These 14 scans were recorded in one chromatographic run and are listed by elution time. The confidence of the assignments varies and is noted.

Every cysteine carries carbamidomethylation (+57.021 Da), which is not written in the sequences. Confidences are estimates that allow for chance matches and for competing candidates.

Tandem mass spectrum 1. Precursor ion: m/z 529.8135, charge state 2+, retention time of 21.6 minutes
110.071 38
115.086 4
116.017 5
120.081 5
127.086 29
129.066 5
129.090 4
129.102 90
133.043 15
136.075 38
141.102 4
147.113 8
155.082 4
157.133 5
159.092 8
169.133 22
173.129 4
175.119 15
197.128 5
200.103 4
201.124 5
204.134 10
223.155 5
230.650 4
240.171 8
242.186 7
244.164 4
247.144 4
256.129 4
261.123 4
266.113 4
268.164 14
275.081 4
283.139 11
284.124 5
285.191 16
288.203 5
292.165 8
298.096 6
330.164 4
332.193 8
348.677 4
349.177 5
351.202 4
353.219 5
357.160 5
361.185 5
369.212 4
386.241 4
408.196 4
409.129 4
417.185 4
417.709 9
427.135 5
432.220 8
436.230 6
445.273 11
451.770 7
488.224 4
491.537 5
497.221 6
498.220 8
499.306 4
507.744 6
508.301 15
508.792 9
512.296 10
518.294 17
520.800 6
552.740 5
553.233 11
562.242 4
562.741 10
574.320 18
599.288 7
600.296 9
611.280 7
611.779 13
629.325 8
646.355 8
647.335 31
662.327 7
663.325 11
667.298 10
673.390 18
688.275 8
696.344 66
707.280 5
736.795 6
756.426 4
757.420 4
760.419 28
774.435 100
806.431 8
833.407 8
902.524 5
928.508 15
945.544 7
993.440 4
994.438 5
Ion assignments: y(1) = 147.113, y(2) = 204.134, y(3) = 332.193, y(4) = 445.273, y(5) = 574.320, y(6) = 673.390, y(7) = 774.435, y(8) = 945.544, b(2) = 285.191, b(3) = 386.241, y(1)-H2O = 129.102, y(7)-H2O = 756.426, y(7)-NH3 = 757.420, y(8)-NH3 = 928.508, b(2)-NH3 = 268.164, b(3)-NH3 = 369.212, internal-TVE = 330.164
Sequence: IK[+43.0058]TVELQGK
Chance of being right: 0.85
Calculated mass: 1057.6132 Da
Precursor error: -0.7 ppm
Bonds covered: 8 of 8
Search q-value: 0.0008

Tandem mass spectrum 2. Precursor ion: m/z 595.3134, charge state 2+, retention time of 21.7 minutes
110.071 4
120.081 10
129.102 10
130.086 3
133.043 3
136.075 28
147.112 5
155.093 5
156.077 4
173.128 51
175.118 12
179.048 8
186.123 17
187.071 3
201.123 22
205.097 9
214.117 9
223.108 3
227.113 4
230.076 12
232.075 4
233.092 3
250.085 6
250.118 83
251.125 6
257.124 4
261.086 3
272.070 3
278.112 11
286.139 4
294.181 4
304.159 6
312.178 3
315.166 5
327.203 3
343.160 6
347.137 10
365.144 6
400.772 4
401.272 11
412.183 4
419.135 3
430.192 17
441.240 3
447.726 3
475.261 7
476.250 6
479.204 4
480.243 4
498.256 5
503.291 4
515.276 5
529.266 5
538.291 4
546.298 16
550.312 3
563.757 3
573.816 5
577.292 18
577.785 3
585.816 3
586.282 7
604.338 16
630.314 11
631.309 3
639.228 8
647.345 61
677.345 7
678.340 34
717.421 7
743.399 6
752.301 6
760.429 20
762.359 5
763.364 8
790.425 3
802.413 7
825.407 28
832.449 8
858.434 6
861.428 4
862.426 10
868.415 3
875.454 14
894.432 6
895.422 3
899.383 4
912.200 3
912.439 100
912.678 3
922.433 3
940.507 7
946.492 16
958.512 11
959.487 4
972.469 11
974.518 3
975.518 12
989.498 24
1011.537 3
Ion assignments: y(1) = 175.118, y(2) = 304.159, y(3) = 475.261, y(4) = 546.298, y(5) = 647.345, y(6) = 760.429, y(7) = 875.454, y(8) = 989.498, b(2) = 201.123, b(3) = 315.166, b(4) = 430.192, y(4)-NH3 = 529.266, y(5)-NH3 = 630.314, y(6)-NH3 = 743.399, y(7)-NH3 = 858.434, y(8)-NH3 = 972.469, b(4)-H2O = 412.183, a(2) = 173.128, internal-LND = 343.160
Sequence: SLNDITAK[+43.0058]ER
Chance of being right: 0.90
Calculated mass: 1188.6099 Da
Precursor error: +2.0 ppm
Bonds covered: 8 of 9
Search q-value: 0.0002

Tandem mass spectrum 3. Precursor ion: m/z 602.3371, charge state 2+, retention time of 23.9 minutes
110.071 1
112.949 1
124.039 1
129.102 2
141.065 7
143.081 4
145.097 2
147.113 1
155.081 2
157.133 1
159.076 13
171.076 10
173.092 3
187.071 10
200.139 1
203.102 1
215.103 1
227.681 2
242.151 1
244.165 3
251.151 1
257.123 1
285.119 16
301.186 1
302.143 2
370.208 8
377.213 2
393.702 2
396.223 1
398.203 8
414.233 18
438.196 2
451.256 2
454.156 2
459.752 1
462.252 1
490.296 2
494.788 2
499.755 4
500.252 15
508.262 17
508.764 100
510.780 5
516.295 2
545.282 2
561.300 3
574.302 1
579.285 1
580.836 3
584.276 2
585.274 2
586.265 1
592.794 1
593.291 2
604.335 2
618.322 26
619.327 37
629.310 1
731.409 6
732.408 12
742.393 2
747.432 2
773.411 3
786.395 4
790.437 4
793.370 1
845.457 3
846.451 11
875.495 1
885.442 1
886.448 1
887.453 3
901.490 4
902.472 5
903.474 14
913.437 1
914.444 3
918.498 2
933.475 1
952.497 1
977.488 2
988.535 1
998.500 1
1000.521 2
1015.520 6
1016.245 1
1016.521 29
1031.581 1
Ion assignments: y(3) = 377.213, y(4) = 490.296, y(6) = 790.437, y(7) = 918.498, y(7) 2+ = 459.752, y(8) = 1031.581, y(8) 2+ = 516.295, b(2) = 173.092, b(4) = 414.233, y(6)-NH3 = 773.411, b(2)-H2O = 155.081, b(4)-H2O = 396.223, a(2) = 145.097
Sequence: TALQK[+43.0058]EITTR
Chance of being right: 0.40

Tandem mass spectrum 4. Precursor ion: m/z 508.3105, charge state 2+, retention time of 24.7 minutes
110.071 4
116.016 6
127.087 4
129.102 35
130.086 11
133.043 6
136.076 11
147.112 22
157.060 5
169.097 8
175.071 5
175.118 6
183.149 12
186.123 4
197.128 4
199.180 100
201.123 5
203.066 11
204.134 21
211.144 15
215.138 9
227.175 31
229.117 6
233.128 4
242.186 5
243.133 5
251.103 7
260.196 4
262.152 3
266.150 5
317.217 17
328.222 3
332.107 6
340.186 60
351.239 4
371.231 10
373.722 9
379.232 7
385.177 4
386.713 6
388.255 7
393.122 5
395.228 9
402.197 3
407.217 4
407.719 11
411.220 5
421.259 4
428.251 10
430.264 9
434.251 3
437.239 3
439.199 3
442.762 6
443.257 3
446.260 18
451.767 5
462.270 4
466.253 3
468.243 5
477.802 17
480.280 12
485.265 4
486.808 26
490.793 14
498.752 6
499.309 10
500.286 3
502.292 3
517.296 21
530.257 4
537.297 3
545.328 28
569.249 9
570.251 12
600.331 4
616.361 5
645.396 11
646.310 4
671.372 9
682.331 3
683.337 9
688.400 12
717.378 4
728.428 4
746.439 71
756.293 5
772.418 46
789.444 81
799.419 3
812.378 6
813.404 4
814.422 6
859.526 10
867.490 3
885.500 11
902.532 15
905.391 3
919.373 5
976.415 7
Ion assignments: y(1) = 147.112, y(2) = 260.196, y(3) = 388.255, y(4) = 517.296, y(5) = 688.400, y(6) = 789.444, y(6) 2+ = 395.228, y(7) = 902.532, y(7) 2+ = 451.767, b(2) = 227.175, b(3) = 328.222, y(1)-H2O = 129.102, y(1)-NH3 = 130.086, y(2)-H2O = 242.186, y(3)-NH3 = 371.231, y(5)-NH3 = 671.372, y(6)-NH3 = 772.418, y(6)-NH3 2+ = 386.713, y(7)-NH3 = 885.500, y(7)-H2O 2+ = 442.762, y(7)-NH3 2+ = 443.257, a(2) = 199.180, prec-H2O 2+ = 499.309, internal-TK[+43.0058]E = 402.197, internal-TK[+43.0058]EQ = 530.257
Sequence: LLTK[+43.0058]EQLK
Chance of being right: 0.90
Calculated mass: 1014.6073 Da
Precursor error: -0.9 ppm
Bonds covered: 7 of 7
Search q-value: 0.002

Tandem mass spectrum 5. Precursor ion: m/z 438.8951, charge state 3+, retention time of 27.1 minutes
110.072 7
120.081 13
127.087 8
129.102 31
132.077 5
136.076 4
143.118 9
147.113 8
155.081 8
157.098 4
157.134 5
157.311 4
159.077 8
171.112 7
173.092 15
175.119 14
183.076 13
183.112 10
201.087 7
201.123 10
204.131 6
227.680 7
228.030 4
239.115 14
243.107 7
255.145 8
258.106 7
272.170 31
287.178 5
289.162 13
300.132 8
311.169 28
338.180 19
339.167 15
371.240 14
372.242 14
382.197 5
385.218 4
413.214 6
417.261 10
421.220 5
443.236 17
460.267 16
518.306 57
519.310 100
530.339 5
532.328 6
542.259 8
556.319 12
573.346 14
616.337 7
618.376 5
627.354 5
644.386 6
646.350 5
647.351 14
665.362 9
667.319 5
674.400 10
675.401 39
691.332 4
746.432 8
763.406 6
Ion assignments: y(1) = 175.119, y(2) = 289.162, y(3) = 460.267, y(4) = 573.346, y(4) 2+ = 287.178, y(5) = 644.386, b(2) = 243.107, b(3) = 300.132, b(4) = 413.214, b(5) = 542.259, y(3)-NH3 = 443.236, y(4)-NH3 = 556.319, y(5)-NH3 = 627.354, a(4) = 385.218
Sequence: NQGIEEALK[+43.0058]NR
Chance of being right: 0.90
Calculated mass: 1313.6688 Da
Precursor error: -4.0 ppm
Bonds covered: 9 of 10
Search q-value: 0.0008

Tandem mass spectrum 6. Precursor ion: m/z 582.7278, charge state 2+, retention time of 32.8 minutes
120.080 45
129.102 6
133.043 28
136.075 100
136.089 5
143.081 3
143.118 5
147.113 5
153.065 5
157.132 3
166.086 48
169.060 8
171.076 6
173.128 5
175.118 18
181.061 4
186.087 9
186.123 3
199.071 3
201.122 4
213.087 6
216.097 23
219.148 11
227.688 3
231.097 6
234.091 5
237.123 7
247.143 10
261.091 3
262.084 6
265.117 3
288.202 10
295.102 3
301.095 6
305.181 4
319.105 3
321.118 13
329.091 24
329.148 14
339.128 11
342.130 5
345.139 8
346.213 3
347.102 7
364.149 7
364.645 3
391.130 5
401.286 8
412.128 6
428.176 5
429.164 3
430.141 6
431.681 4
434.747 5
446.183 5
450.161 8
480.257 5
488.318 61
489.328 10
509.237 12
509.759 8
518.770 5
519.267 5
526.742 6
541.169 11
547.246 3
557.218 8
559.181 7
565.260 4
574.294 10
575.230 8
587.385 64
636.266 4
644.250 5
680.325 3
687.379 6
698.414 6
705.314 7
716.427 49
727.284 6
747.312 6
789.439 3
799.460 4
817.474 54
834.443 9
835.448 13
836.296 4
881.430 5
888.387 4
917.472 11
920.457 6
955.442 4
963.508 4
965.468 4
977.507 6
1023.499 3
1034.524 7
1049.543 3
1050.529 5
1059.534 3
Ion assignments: y(1) = 166.086, y(2) = 329.148, b(2) = 216.097, b(3) = 345.139, b(4) = 446.183, b(5) = 575.230, b(2)-NH3 = 199.071, b(4)-H2O = 428.176, b(4)-NH3 = 429.164, b(5)-H2O = 557.218, imm. F = 120.080, imm. C(cam) = 133.043, imm. Y = 136.075
Sequence: SQETECTYF
Chance of being right: 0.80

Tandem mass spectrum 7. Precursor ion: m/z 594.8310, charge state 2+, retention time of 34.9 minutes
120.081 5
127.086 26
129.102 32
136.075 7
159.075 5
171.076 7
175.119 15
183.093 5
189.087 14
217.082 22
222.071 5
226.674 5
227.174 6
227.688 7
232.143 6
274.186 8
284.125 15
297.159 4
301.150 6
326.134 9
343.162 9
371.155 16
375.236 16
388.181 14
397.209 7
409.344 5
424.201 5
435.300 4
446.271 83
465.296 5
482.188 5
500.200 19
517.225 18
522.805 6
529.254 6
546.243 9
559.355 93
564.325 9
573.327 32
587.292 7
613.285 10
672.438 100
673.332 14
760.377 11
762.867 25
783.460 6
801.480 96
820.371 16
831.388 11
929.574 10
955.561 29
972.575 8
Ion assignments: y(1) = 175.119, y(2) = 274.186, y(3) = 375.236, y(4) = 446.271, y(5) = 559.355, y(6) = 672.438, y(7) = 801.480, y(8) = 929.574, y(8) 2+ = 465.296, y(9) 2+ = 522.805, b(3) = 388.181, b(4) = 517.225, b(3)-NH3 = 371.155, b(4)-NH3 = 500.200, b(5)-NH3 = 613.285, internal-LI = 227.174
Sequence: [+43.0058]-TDKELIATVR
Chance of being right: 0.45
Other possibilities: TDK[+43.0058]ELIATVR (confidence 0.45)
Positional isomers that this scan does not fully resolve.

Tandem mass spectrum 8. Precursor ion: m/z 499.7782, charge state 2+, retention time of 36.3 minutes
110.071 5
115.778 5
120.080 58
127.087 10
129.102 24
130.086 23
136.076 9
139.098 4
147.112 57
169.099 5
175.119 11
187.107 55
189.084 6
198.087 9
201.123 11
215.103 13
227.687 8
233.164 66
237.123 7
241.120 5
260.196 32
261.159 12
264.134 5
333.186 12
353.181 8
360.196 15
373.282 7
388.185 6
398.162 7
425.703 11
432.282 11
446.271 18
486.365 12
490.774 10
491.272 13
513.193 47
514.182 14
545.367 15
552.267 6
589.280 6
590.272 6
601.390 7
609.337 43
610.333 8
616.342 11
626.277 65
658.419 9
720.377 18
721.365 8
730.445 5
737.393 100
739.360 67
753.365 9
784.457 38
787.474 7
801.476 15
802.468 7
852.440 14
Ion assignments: y(1) = 147.112, y(2) = 260.196, y(3) = 373.282, y(4) = 486.365, y(5) = 601.390, y(7) = 801.476, b(2) = 198.087, b(4) = 398.162, b(5) = 513.193, b(6) = 626.277, b(7) = 739.360, b(8) = 852.440, y(1)-H2O = 129.102, y(1)-NH3 = 130.086, prec-H2O 2+ = 490.774, prec-NH3 2+ = 491.272
Sequence: QS[-18.0106]AEDILLK
Chance of being right: 0.85
Calculated mass: 997.5444 Da
Precursor error: -2.6 ppm
Bonds covered: 6 of 8
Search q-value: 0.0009

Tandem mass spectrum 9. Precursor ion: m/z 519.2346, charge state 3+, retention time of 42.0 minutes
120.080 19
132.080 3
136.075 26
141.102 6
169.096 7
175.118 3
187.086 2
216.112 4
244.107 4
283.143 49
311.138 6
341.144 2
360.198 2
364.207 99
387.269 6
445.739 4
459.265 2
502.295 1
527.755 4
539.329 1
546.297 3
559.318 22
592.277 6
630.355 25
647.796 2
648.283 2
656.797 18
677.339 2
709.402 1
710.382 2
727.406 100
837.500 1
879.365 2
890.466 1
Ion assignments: y(1) = 175.118, y(3) = 360.198, y(4) = 459.265, y(5) = 546.297, y(6) = 677.339, y(11) 2+ = 592.277, y(12) 2+ = 656.797, b(2) = 244.107, b(8) = 879.365, y(12)-H2O 2+ = 647.796, y(12)-NH3 2+ = 648.283, a(2) = 216.112
Sequence: GWEEGVAQMSVGQR plus a sodium ion in place of a proton (+21.982 Da), site not determined
Chance of being right: 0.40

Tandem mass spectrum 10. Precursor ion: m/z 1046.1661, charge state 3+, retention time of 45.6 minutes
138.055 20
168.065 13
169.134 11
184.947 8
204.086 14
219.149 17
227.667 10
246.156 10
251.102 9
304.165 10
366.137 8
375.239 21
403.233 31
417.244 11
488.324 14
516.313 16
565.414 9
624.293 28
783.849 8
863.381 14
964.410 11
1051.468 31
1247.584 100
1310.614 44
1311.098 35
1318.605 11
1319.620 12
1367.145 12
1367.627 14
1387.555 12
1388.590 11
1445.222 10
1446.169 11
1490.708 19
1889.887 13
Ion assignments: y(2) = 246.156, y(8) = 863.381, y(10) = 1051.468, y(12) = 1247.584, y(12) 2+ = 624.293, y(13) = 1318.605, y(26) 2+ = 1311.098, y(27) 2+ = 1367.627, b(3) = 304.165, b(4) = 403.233, b(5) = 516.313, b(19) = 1889.887, b(29) 2+ = 1446.169, a(2) = 219.149, a(4) = 375.239, a(5) = 488.324
Sequence: FVGVIPQYHSSVN[+0.9840]SAGSSAPVSTANSTEDAR
Chance of being right: 0.70
Other possibilities: FVGVIPQYHSSVNSAGSSAPVSTANSTEDAR as its M+1 isotope (confidence 0.10); FVGVIPQ[+0.9840]YHSSVNSAGSSAPVSTANSTEDAR (confidence 0.05)

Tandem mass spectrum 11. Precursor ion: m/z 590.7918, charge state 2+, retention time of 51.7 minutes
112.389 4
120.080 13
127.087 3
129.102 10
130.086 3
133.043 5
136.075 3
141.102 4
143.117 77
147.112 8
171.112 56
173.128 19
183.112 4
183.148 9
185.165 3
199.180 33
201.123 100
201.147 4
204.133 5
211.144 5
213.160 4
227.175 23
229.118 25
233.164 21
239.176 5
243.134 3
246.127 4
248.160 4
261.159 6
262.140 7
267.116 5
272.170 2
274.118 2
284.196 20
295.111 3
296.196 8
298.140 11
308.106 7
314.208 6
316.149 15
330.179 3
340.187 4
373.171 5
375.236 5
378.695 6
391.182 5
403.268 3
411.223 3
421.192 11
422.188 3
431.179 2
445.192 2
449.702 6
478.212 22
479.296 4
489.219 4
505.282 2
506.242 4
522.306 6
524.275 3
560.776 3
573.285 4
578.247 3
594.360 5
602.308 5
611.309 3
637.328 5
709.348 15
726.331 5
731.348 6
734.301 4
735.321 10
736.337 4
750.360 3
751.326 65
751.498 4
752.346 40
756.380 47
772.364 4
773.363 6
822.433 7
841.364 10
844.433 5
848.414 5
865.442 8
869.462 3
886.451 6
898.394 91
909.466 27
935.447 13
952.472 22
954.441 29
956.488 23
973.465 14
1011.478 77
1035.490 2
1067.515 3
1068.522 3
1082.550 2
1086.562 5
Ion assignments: y(1) = 147.112, y(2) = 204.133, y(3) = 375.236, y(4) = 522.306, y(5) = 637.328, y(6) = 752.346, y(7) = 865.442, y(8) = 952.472, b(2) = 229.118, b(3) = 316.149, y(1)-H2O = 129.102, y(1)-NH3 = 130.086, y(4)-NH3 = 505.282, y(6)-NH3 = 735.321, y(7)-NH3 = 848.414, y(8)-NH3 = 935.447, y(9)-H2O 2+ = 524.275, b(3)-H2O = 298.140, b(4)-H2O = 411.223, a(2) = 201.123, internal-LSL-H2O = 296.196, internal-LSL = 314.208, internal-SLDD = 431.179, imm. F = 120.080
Sequence: DLSLDDFK[+43.0058]GK
Chance of being right: 0.90
Calculated mass: 1179.5772 Da
Precursor error: -6.9 ppm
Bonds covered: 8 of 9
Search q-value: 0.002

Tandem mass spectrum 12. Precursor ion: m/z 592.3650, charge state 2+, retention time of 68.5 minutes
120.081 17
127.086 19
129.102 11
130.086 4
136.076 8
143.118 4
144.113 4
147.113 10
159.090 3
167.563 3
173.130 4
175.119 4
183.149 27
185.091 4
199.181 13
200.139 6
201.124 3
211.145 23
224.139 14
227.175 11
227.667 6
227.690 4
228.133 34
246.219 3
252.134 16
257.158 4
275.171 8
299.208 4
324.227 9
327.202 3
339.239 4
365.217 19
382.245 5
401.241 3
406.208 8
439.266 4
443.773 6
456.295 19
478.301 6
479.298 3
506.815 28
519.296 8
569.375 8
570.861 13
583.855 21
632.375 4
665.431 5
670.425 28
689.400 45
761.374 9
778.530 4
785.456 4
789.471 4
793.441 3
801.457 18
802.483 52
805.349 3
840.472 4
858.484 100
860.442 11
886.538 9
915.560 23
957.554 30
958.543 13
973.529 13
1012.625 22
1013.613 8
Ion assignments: y(1) = 147.113, y(2) = 275.171, y(3) = 406.208, y(4) = 519.296, y(5) = 632.375, y(6) = 689.400, y(7) = 802.483, y(8) = 915.560, y(9) = 1012.625, y(9) 2+ = 506.815, b(3) = 382.245, b(6) = 665.431, b(7) = 778.530, y(1)-H2O = 129.102, y(1)-NH3 = 130.086, y(2)-H2O = 257.158, y(7)-NH3 = 785.456, b(2)-NH3 = 252.134, b(3)-NH3 = 365.217, b(4)-NH3 = 478.301, a(1) = 144.113, prec-NH3 2+ = 583.855, internal-PII = 324.227
Sequence: K[+43.0058]PIIGILMQK
Chance of being right: 0.85
Calculated mass: 1182.7159 Da
Precursor error: -0.3 ppm
Bonds covered: 9 of 9

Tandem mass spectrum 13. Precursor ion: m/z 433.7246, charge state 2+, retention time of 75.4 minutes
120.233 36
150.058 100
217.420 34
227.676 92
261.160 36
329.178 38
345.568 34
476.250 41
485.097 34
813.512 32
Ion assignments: y(1) = 150.058, b(3) = 329.178, b(4) = 476.250
Sequence: NTLFLQM
Chance of being right: 0.90
Calculated mass: 865.4368 Da
Precursor error: -2.5 ppm
Bonds covered: 3 of 6
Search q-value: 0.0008

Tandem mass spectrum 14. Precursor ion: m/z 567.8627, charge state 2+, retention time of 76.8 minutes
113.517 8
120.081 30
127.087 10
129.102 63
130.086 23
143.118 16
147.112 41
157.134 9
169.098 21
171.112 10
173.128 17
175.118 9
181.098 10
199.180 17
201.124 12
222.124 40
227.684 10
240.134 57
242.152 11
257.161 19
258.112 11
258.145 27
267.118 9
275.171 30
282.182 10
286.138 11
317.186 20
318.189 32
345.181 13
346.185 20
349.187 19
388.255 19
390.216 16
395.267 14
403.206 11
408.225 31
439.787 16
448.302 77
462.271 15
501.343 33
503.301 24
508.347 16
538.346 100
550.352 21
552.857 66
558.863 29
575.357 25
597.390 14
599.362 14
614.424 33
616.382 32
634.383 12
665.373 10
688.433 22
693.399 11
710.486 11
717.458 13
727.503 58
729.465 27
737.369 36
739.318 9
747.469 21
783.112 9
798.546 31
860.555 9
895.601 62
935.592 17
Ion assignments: y(1) = 147.112, y(2) = 275.171, y(3) = 388.255, y(4) = 501.343, y(5) = 614.424, y(6) = 727.503, y(7) = 798.546, y(8) = 895.601, y(8) 2+ = 448.302, b(3) = 240.134, b(5) = 408.225, b(7) = 634.383, b(8) = 747.469, b(9) = 860.555, y(1)-H2O = 129.102, y(1)-NH3 = 130.086, y(2)-H2O = 257.161, y(2)-NH3 = 258.145, y(5)-NH3 = 597.390, y(6)-NH3 = 710.486, y(8)-NH3 2+ = 439.787, y(9)-NH3 = 935.592, b(3)-H2O = 222.124, b(5)-H2O = 390.216, b(6)-H2O = 503.301, b(7)-H2O = 616.382, b(8)-H2O = 729.465, prec-H2O 2+ = 558.863, internal-LG-CO = 143.118, internal-PA = 169.098, internal-LG = 171.112, internal-LQ = 242.152, internal-PAL = 282.182, internal-PALL = 395.267, internal-PALLL = 508.347
Sequence: S[-18.0106]LGPALLLLQK
Chance of being right: 0.80

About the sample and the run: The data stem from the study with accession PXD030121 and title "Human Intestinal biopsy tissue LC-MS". Origin (species): Homo sapiens. Biopsy ground in liquid nitrogen, TCA/acetone precipitation, urea solubilisation, reduction/alkylation, trypsin digestion; EASY-nLC 1200 nanoflow LC, Orbitrap Exploris 480, label-free. Sample details: material: colon biopsy tissue; clinical group: severe ulcerative colitis; treatment: none (no infliximab history). The digestion used trypsin. For these measurements the instrument was Orbitrap Exploris 480 and fragmentation was done by HCD.